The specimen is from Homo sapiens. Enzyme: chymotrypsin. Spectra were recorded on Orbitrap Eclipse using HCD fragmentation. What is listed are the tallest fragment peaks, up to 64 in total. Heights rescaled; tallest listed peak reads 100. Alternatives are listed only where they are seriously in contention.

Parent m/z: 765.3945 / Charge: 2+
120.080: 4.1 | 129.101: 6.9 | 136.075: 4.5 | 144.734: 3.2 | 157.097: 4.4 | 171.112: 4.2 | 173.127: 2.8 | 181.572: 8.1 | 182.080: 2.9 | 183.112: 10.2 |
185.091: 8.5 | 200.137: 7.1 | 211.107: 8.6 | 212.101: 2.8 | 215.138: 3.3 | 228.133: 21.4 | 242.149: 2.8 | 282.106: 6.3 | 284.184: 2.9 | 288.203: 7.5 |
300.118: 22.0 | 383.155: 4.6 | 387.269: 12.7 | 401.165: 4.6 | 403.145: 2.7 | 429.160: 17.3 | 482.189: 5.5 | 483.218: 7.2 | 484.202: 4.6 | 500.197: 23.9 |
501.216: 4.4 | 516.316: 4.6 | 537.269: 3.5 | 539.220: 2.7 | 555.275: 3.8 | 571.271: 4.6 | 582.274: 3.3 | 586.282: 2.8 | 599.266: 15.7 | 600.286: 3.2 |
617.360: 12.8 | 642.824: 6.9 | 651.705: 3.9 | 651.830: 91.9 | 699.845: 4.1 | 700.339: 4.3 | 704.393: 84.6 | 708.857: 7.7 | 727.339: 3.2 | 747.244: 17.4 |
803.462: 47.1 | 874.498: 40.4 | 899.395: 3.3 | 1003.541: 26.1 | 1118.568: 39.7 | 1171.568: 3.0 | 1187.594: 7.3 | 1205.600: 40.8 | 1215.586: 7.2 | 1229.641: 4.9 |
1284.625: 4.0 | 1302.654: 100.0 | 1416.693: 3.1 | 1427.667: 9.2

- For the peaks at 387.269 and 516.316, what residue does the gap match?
  The gap comes to 129.047. The residue that fits is glutamate (E), residue mass 129.043.

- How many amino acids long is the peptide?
  Its length is 14 residues.

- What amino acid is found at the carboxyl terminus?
  The residue is leucine or isoleucine (L/I).

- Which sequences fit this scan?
    INPSDEAVSTEVRL	99%

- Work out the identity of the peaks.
  157.097 is internal PS-CO, 171.112 is internal AV, 185.091 is internal PS, 200.137 is a2, 211.107 is b2-NH3, 212.101 is internal NP, 228.133 is b2, 282.106 is internal PSD-H2O, 288.203 is y2, 300.118 is internal PSD, 387.269 is y3, 403.145 is internal SDEA, 429.160 is internal PSDE, 500.197 is internal PSDEA, 516.316 is y4, 599.266 is internal PSDEAV, 617.360 is y5, 642.824 is y12-H2O(2+), 651.830 is y12(2+), 699.845 is b13(2+), 700.339 is y13-NH3(2+), 704.393 is y6, 708.857 is y13(2+), 803.462 is y7, 874.498 is y8, 1003.541 is y9, 1118.568 is y10, 1187.594 is y11-H2O, 1205.600 is y11, 1302.654 is y12, 1416.693 is y13